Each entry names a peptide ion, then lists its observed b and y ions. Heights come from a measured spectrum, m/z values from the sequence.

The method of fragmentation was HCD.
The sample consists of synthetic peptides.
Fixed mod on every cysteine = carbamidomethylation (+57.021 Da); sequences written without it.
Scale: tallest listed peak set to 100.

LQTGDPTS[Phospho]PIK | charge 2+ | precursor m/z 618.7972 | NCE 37
  147.113 100 (y1)
  242.150 89 (b2)
  260.197 8 (y2)
  357.250 61 (y3)
  361.678 22 (y6++)
  524.248 9 (y4)
  722.348 80 (y6)
  894.397 19 (y8)
  995.445 47 (y9)

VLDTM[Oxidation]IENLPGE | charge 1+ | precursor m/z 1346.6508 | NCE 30
  213.160 6 (b2)
  302.135 52 (y3)
  328.187 6 (b3)
  415.219 9 (y4)
  429.234 15 (b4)
  576.270 85 (b5)
  689.354 53 (b6)
  818.396 33 (b7)
  932.439 61 (b8)
  1045.523 100 (b9)

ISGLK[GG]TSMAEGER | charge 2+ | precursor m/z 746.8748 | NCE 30
  175.119 5 (y1)
  201.123 6 (b2)
  258.145 13 (b3)
  304.162 2 (y2)
  361.183 14 (y3)
  371.229 5 (b4)
  490.226 7 (y4)
  561.263 16 (y5)
  561.764 28 (y9++)
  613.367 11 (b5)
  618.306 12 (y10++)
  646.817 16 (y11++)
  690.333 38 (y12++)
  692.303 14 (y6)
  714.414 5 (b6)
  779.335 44 (y7)
  880.383 100 (y8)
  932.487 2 (b8)
  1122.521 41 (y9)
  1292.626 8 (y11)
  1379.658 5 (y12)

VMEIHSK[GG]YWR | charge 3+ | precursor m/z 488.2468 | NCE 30
  175.119 9 (y1)
  231.116 7 (b2)
  361.198 6 (y2)
  495.749 64 (y6++)
  524.262 9 (y3)
  552.291 26 (y7++)
  616.812 46 (y8++)
  682.332 100 (y9++)
  766.399 11 (y4)
  853.432 46 (y5)
  990.490 19 (y6)
  1103.574 5 (y7)

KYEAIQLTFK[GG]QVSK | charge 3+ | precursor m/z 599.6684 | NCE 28
  147.113 16 (y1)
  234.145 37 (y2)
  292.166 5 (b2)
  303.168 5 (b5++)
  333.213 12 (y3)
  352.208 6 (y5++)
  367.198 31 (b6++)
  421.208 6 (b3)
  423.740 7 (b7++)
  425.743 27 (y6++)
  461.272 30 (y4)
  474.263 17 (b8++)
  476.267 30 (y7++)
  492.245 35 (b4)
  532.809 10 (y8++)
  596.838 5 (y9++)
  605.329 87 (b5)
  653.380 2 (y10++)
  668.867 3 (b10++)
  688.898 3 (y11++)
  703.410 67 (y5)
  732.896 3 (b11++)
  733.388 89 (b6)
  753.420 5 (y12++)
  782.430 4 (b12++)
  825.946 9 (b13++)
  834.951 10 (y13++)
  846.472 43 (b7)
  850.478 100 (y6)
  947.520 16 (b8)
  951.526 98 (y7)
  1064.610 43 (y8)
  1094.588 6 (b9)
  1192.668 7 (y9)

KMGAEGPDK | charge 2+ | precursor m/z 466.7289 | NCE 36
  147.113 31 (y1)
  262.140 21 (y2)
  359.193 36 (y3)
  416.214 100 (y4)
  545.257 26 (y5)
  616.294 7 (y6)
  673.315 91 (y7)
  786.345 16 (b8)
  804.356 83 (y8)

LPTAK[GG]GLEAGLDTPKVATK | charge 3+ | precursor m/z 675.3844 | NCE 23
  147.113 21 (y1)
  211.144 21 (b2)
  248.160 11 (y2)
  312.192 18 (b3)
  313.187 7 (b5++)
  319.198 7 (y3)
  322.211 7 (y6++)
  372.734 21 (y7++)
  383.229 11 (b4)
  430.248 14 (y8++)
  486.790 7 (y9++)
  498.280 7 (b9++)
  515.301 25 (y10++)
  526.790 14 (b10++)
  550.819 29 (y11++)
  583.332 14 (b11++)
  615.340 18 (y12++)
  625.367 32 (b5)
  640.846 21 (b12++)
  643.414 46 (y6)
  671.882 11 (y13++)
  691.370 18 (b13++)
  700.393 93 (y14++)
  744.461 25 (y7)
  795.472 7 (b7)
  821.462 54 (y15++)
  853.478 11 (b16++)
  856.981 57 (y16++)
  859.488 68 (y8)
  888.996 29 (b17++)
  907.505 100 (y17++)
  924.515 21 (b8)
  939.520 32 (b18++)
  956.031 36 (y18++)
  972.572 14 (y9)
  995.552 14 (b9)
  1029.594 18 (y10)
  1052.573 21 (b10)
  1100.631 11 (y11)
  1280.684 7 (b12)

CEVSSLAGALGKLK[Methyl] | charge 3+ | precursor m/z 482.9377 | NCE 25
  161.128 5 (y1)
  286.710 6 (y5++)
  290.081 43 (b2)
  350.739 17 (y7++)
  386.258 32 (y8++)
  389.149 6 (b3)
  442.800 8 (y9++)
  459.329 40 (y4)
  486.316 23 (y10++)
  529.832 87 (y11++)
  563.213 7 (b5)
  572.413 25 (y5)
  579.366 100 (y12++)
  643.450 7 (y6)
  643.888 9 (y13++)
  676.297 5 (b6)
  700.472 50 (y7)
  771.509 33 (y8)
  804.356 5 (b8)

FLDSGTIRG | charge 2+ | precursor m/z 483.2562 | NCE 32
  232.140 1 (y2)
  261.160 10 (b2)
  345.224 2 (y3)
  376.187 4 (b3)
  446.272 2 (y4)
  503.294 10 (y5)
  590.326 36 (y6)
  705.353 100 (y7)
  818.437 15 (y8)

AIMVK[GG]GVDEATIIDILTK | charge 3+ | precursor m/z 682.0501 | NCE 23
  147.113 6 (y1)
  185.128 31 (b2)
  248.160 8 (y2)
  316.169 17 (b3)
  361.245 6 (y3)
  408.265 8 (y7++)
  415.237 16 (b4)
  458.789 11 (y8++)
  474.329 3 (y4)
  529.271 4 (b9++)
  564.790 12 (b10++)
  589.356 26 (y5)
  615.313 22 (b11++)
  657.375 15 (b5)
  671.855 6 (b12++)
  694.388 6 (y13++)
  702.440 86 (y6)
  728.397 5 (b13++)
  785.911 7 (b14++)
  813.465 9 (b7)
  815.524 37 (y7)
  842.453 5 (b15++)
  864.991 28 (y15++)
  898.995 4 (b16++)
  916.571 40 (y8)
  928.492 8 (b8)
  930.511 100 (y16++)
  949.519 3 (b17++)
  987.608 10 (y9)
  1057.535 6 (b9)
  1128.572 12 (b10)
  1229.620 10 (b11)
  1387.768 3 (y13)

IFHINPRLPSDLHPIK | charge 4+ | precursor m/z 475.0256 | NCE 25
  147.113 7 (y1)
  247.658 4 (y4++)
  261.160 9 (b2)
  304.200 38 (y5++)
  357.250 27 (y3)
  398.219 11 (b3)
  462.933 2 (y12+++)
  500.628 9 (y13+++)
  514.284 7 (b13+++)
  546.314 100 (y14+++)
  584.330 2 (b15+++)
  595.337 29 (y15+++)
  625.346 4 (b5)
  636.875 13 (y11++)
  645.851 44 (b11++)
  693.896 11 (y12++)
  702.393 13 (b12++)
  750.438 9 (y13++)

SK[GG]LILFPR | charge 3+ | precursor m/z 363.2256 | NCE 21
  136.589 2 (y2++)
  175.119 5 (y1)
  210.124 4 (y3++)
  266.666 3 (y4++)
  272.172 48 (y2)
  278.676 2 (b4++)
  330.177 14 (b2)
  419.240 54 (y3)
  443.261 53 (b3)
  532.324 100 (y4)
  556.345 36 (b4)
  645.408 13 (y5)
  669.429 18 (b5)
  758.492 3 (y6)

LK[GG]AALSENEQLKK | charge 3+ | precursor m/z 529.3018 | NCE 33
  147.113 41 (y1)
  249.655 4 (b4++)
  275.208 39 (y2)
  323.200 3 (y5++)
  349.713 4 (b6++)
  356.229 15 (b2)
  380.222 20 (y6++)
  388.292 26 (y3)
  427.266 16 (b3)
  444.743 7 (y7++)
  488.259 40 (y8++)
  498.303 74 (b4)
  516.350 34 (y4)
  535.777 11 (b9++)
  544.801 39 (y9++)
  580.320 20 (y10++)
  611.388 62 (b5)
  615.838 89 (y11++)
  645.393 44 (y5)
  698.420 31 (b6)
  736.907 40 (y12++)
  759.436 85 (y6)
  827.462 20 (b7)
  888.479 40 (y7)
  941.505 15 (b8)
  975.511 100 (y8)
  1070.548 8 (b9)
  1088.595 23 (y9)
  1159.632 12 (y10)
  1198.606 8 (b10)
  1230.669 10 (y11)
  1311.690 4 (b11)